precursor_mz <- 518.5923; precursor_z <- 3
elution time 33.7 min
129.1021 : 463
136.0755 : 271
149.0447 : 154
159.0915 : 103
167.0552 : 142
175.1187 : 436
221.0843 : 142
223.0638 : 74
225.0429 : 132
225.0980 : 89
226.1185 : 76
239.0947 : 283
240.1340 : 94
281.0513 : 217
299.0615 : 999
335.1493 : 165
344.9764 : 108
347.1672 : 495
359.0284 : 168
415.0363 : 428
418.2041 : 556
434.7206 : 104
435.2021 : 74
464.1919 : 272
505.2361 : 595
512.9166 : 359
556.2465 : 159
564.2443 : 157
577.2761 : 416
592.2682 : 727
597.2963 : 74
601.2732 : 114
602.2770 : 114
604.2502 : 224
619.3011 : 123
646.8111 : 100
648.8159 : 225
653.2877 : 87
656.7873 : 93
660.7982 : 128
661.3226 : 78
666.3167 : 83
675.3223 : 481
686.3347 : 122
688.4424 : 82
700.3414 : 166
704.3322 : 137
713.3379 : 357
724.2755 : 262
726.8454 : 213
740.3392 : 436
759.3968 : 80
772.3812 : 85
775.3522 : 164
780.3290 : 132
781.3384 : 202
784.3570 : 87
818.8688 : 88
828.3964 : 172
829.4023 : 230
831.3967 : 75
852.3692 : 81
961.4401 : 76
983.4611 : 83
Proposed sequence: KEAELDKYLEC[+57.0215]R - 99%
PTMs: carbamidomethylation on C11; Formula: C66H108N18O23S; Intensity explained: 25%; From protein: Protein phosphatase 1A (PPM1A, P35813); Protein positions: 304-315; Order not fixed by the main ion series: A3-L5
Matched peaks: y1 (175.1187) | y2 (335.1493) | y3 (464.1919) | y4 (577.2761) | y5 (740.3392) | y6 2+ (434.7206) | y7 (983.4611) | y10 2+ (648.8159) | y11 2+ (713.3379) | b6 (686.3347) | y11-H2O 2+ (704.3322) | b2-H2O (240.1340) | precursor-NH3 3+ (512.9166) | Imm-Y (136.0755)

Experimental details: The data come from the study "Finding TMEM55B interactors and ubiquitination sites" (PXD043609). This sample is of Homo sapiens origin. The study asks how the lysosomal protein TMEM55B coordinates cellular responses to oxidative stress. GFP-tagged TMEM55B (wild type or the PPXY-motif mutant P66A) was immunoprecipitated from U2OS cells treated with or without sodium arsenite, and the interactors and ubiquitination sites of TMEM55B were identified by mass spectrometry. Experimental condition: strain: U2OS; material: cells; genotype: overexpression of TMEM55B-GFP; extract: GFP immunoprecipitation, gel bands. Digestion was done with trypsin. Precursors were fragmented using HCD; instrument: Orbitrap Fusion Lumos.